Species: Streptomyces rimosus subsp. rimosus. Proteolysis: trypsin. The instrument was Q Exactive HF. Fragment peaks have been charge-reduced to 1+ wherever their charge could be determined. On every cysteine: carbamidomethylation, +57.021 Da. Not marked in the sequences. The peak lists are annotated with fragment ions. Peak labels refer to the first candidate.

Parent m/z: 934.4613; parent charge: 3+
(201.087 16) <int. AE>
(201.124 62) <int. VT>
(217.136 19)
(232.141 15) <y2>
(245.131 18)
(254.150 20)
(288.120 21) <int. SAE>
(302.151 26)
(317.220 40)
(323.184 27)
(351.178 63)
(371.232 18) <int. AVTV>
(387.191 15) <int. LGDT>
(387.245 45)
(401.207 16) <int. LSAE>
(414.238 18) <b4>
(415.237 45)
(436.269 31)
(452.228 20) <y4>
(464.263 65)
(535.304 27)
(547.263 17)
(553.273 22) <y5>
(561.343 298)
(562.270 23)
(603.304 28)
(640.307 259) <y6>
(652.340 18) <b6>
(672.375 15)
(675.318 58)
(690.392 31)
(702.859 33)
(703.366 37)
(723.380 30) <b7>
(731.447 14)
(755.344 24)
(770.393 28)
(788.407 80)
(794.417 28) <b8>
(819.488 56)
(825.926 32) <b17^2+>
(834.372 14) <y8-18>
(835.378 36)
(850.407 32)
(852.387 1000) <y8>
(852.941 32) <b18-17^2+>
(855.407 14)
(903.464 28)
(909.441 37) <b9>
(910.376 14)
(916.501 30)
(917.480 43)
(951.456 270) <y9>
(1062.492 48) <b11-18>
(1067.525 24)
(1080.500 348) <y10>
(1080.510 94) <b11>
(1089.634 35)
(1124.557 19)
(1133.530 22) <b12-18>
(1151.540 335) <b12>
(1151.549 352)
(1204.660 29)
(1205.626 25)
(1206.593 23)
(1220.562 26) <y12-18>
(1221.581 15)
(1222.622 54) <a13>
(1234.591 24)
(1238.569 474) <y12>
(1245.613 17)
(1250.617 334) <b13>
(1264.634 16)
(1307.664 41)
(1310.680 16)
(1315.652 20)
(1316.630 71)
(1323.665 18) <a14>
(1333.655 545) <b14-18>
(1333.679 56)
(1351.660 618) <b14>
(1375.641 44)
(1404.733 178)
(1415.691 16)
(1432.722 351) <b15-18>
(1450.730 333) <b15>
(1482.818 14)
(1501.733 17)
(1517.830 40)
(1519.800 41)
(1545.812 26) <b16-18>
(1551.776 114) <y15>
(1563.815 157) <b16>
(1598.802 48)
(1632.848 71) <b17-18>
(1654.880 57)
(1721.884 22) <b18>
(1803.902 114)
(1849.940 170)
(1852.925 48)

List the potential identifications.
* KLGDTHAADGNAVTVLSAEVPDSTGYGR (confidence 0.99)

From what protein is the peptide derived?
Bifunctional protein GlmU (glmU, A0ABY3ZA39), residues 124 to 151.